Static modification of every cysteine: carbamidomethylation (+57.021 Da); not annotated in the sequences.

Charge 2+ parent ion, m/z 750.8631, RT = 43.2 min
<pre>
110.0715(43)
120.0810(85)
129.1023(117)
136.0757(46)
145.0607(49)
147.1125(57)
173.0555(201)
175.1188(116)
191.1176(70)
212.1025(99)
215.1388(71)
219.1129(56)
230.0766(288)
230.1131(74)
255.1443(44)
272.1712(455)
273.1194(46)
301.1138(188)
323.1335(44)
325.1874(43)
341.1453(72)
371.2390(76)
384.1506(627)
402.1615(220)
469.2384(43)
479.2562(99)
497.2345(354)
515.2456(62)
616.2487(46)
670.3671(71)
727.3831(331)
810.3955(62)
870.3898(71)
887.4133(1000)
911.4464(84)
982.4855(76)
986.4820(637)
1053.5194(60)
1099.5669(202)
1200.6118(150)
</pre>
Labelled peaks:
| m/z | ion |
|---|---|
| 175.12 | y1 |
| 272.17 | y2 |
| 371.24 | y3 |
| 670.37 | y6 |
| 727.38 | y7 |
| 887.41 | y8 |
| 986.48 | y9 |
| 1099.57 | y10 |
| 1200.61 | y11 |
| 173.06 | b1 |
| 230.08 | b2 |
| 301.11 | b3 |
| 402.16 | b4 |
| 515.25 | b5 |
| 255.14 | y2-NH3 |
| 384.15 | b4-H2O |
| 497.23 | b5-H2O |
| 145.06 | a1 |
| 273.12 | a3 |
| 212.10 | internal GAT-H2O |
| 215.14 | internal TL |
| 230.11 | internal GAT |
| 325.19 | internal QVP |
Suggested sequence: [Carbamyl]-EGATLVCGGNQVPR
Est. probability: 0.99
Alternatives: n/a
Chemical formula: C60H101N21O22S; Theoretical neutral mass: 1499.7151 Da; Matched intensity: 83%; Cleavages seen: 11 of 13; Source protein: Cytosolic 10-formyltetrahydrofolate dehydrogenase (ALDH1L1, O75891); Protein positions: 768-781; Protein's organism: Homo sapiens

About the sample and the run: Sample: Homo sapiens. Recorded for this sample: material: liver tissue; method: LC-MS/MS, Q Exactive HF. The peptides result from digestion with trypsin. The fragments were produced by HCD.